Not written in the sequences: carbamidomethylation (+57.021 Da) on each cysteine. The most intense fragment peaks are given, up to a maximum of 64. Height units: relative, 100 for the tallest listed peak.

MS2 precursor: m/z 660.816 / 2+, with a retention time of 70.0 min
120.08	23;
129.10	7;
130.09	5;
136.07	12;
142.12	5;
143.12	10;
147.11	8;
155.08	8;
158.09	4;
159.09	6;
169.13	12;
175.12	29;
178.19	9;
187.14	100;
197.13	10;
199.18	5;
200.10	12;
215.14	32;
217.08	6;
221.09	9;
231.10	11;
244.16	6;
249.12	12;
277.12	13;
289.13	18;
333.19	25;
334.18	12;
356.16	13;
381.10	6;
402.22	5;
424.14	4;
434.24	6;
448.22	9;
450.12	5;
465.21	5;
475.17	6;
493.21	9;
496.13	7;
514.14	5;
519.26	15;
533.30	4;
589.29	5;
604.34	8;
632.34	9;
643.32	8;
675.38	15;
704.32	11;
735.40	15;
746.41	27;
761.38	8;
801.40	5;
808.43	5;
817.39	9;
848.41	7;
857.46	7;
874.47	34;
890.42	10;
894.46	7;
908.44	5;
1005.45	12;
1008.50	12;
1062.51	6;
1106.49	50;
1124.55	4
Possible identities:
#1 TLTDEELADWK	0.99
Theoretical neutral mass: 1319.6245 Da
Explained intensity: 40%
Bonds covered: 9 of 10
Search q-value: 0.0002
Protein match: Signal transducer and activator of transcription 3 (STAT3, P40763)
Location: 234-244
Protein's organism: Homo sapiens
Order taken from the database: T1-L2
Explained peaks:
120.08	23 n/a;
129.10	7 y1-H2O+;
130.09	5 y1-NH3+;
136.07	12 n/a;
142.12	5 n/a;
143.12	10 n/a;
147.11	8 y1+;
155.08	8 n/a;
158.09	4 n/a;
159.09	6 imm W;
169.13	12 n/a;
175.12	29 n/a;
178.19	9 n/a;
187.14	100 a2+;
197.13	10 b2-H2O+;
199.18	5 n/a;
200.10	12 n/a;
215.14	32 b2+;
217.08	6 n/a;
221.09	9 n/a;
231.10	11 n/a;
244.16	6 n/a;
249.12	12 n/a;
277.12	13 n/a;
289.13	18 n/a;
333.19	25 y2+;
334.18	12 n/a;
356.16	13 n/a;
381.10	6 n/a;
402.22	5 n/a;
424.14	4 n/a;
434.24	6 n/a;
448.22	9 y3+;
450.12	5 n/a;
465.21	5 n/a;
475.17	6 int(TDEE);
493.21	9 n/a;
496.13	7 n/a;
514.14	5 n/a;
519.26	15 y4+;
533.30	4 n/a;
589.29	5 n/a;
604.34	8 n/a;
632.34	9 y5+;
643.32	8 n/a;
675.38	15 n/a;
704.32	11 n/a;
735.40	15 n/a;
746.41	27 n/a;
761.38	8 y6+;
801.40	5 n/a;
808.43	5 n/a;
817.39	9 n/a;
848.41	7 n/a;
857.46	7 n/a;
874.47	34 n/a;
890.42	10 y7+;
894.46	7 n/a;
908.44	5 n/a;
1005.45	12 y8+;
1008.50	12 n/a;
1062.51	6 n/a;
1106.49	50 y9+;
1124.55	4 n/a

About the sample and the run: In terms of species, the sample is from Homo sapiens. The protein sample was treated with trypsin for digestion. Data were collected on Orbitrap Fusion Lumos.